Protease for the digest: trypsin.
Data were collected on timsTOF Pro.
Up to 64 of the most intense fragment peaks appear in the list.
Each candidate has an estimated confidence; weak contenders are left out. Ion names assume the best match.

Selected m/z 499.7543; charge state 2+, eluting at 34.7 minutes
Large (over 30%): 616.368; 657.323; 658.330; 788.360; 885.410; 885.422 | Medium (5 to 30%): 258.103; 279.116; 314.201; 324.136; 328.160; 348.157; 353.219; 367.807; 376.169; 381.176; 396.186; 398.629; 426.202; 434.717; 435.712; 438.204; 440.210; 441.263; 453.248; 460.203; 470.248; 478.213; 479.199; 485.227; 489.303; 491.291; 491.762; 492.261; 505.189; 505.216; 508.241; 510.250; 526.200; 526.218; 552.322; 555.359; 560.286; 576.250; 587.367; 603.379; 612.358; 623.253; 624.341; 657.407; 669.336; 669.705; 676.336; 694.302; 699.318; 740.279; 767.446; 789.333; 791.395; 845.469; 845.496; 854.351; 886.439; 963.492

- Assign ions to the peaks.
  510.250 is y4; 657.323 is y5 +F; 788.360 is y6 +M; 885.422 is y7 +P; 348.157 is internal FEA; 376.169 is internal PMF; 479.199 is internal MFEA; 576.250 is internal PMFEA

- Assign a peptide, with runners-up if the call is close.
  LPMFEAYK
Posterior probability: 0.95

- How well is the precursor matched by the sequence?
  That is an error of -0.2 ppm, since the calculated m/z is 499.7544.

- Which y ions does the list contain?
  y4, y5, y6 and y7.